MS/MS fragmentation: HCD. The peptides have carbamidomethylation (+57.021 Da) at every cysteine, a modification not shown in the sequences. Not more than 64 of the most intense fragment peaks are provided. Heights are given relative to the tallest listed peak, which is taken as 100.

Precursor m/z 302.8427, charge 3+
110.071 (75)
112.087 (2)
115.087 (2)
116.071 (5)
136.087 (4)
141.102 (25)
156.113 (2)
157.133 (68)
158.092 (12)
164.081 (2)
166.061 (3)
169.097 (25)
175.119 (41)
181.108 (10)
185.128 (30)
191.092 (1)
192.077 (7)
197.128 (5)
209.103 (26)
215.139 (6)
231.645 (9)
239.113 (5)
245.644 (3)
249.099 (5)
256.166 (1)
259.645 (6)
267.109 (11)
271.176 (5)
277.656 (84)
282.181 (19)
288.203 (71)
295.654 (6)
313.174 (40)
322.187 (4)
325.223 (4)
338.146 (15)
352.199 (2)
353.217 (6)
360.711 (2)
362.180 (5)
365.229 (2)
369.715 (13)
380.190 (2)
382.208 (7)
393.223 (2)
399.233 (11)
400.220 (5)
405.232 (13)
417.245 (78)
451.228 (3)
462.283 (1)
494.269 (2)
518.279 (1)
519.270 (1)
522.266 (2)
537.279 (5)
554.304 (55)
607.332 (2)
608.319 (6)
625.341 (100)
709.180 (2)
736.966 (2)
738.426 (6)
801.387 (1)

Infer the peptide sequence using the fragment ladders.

From precursor m/z 302.8427 and charge 3+, the neutral mass comes to 905.506 Da.

y ions: C-terminus first, starting mass water plus a proton (19.018):
y1 175.119: +156.101 = R
y2 288.203: +113.084 = L/I
y3 417.245: +129.042 = E
y4 554.304: +137.059 = H
y5 625.341: +71.037 = A
y6 738.426: +113.085 = L/I
Step from the last y ion to MH+: 168.09 = a gap consistent with A + P

Stepping through the b ions from the N-terminus, beginning from a proton (1.007):
b2 169.097: +168.090 = a gap consistent with A + P
b3 282.181: +113.084 = L/I
b4 353.217: +71.036 = A

Reading, N- to C-terminus: [gap 168.090]LAHELR (unresolved stretches are given as masses). Read L as L or I.

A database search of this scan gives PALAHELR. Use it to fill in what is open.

168.090 Da is PA, whose residues add up to 168.090.
Calculated mass 905.508 Da; observed 905.506 Da.

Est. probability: 99%
Fragment annotation: 110.071 imm H, 112.087 imm R-NH3, 141.102 a2, 157.133 internal AL-CO, 158.092 y1-NH3, 169.097 b2, 175.119 y1, 181.108 internal AH-CO, 185.128 internal AL, 209.103 internal AH, 239.113 internal HE-CO, 245.644 b5++, 249.099 internal HE-H2O, 256.166 internal ALA, 267.109 internal HE, 271.176 y2-NH3, 277.656 y4++, 282.181 b3, 288.203 y2, 313.174 y5++, 322.187 internal LAH, 325.223 a4, 338.146 internal AHE, 353.217 b4, 360.711 y6-H2O++, 362.180 internal HEL-H2O, 369.715 y6++, 380.190 internal HEL, 393.223 internal ALAH, 399.233 y3-H2O, 400.220 y3-NH3, 405.232 y7++, 417.245 y3, 451.228 internal LAHE, 537.279 y4-NH3, 554.304 y4, 607.332 y5-H2O, 608.319 y5-NH3, 625.341 y5, 738.426 y6